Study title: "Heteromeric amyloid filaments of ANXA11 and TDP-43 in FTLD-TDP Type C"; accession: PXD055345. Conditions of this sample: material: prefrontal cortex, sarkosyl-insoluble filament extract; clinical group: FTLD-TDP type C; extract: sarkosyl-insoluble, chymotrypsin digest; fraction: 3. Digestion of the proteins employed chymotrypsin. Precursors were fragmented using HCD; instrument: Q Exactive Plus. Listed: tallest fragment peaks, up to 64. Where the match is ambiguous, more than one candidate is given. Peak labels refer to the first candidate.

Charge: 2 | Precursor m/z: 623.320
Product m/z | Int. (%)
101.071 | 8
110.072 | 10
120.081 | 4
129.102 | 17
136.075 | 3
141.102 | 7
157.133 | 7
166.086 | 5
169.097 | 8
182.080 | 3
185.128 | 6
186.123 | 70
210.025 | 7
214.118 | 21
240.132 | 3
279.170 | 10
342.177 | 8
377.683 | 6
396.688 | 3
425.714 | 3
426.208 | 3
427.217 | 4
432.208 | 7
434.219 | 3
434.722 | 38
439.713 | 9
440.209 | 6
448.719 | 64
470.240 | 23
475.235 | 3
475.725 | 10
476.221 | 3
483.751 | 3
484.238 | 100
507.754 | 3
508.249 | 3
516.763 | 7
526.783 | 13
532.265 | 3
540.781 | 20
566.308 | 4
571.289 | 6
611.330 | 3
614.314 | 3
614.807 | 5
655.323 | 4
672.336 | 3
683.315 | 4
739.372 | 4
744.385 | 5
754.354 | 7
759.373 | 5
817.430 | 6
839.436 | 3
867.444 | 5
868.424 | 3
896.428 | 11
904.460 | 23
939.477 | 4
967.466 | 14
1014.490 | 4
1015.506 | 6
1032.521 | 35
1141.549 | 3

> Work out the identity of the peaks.
  101.07 imm. Q
  110.07 imm. H
  120.08 imm. F
  157.13 AI-CO internal
  166.09 y1
  185.13 AI internal
  186.12 a2
  214.12 b2
  279.17 y2
  342.18 b3
  439.71 b8-H2O++
  440.21 b8-NH3++
  448.72 b8++
  475.24 b9-H2O++
  475.73 b9-NH3++
  484.24 b9++
  507.75 y9-H2O++
  508.25 y9-NH3++
  516.76 y9++
  532.27 b10-NH3++
  540.78 b10++
  614.31 prec-H2O++
  614.81 prec-NH3++
  672.34 b6
  759.37 b7
  817.43 y7
  896.43 b8
  904.46 y8
  939.48 a9
  967.47 b9
  1032.52 y9

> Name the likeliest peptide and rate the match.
{"NVQSSRSHAIF": "secure"}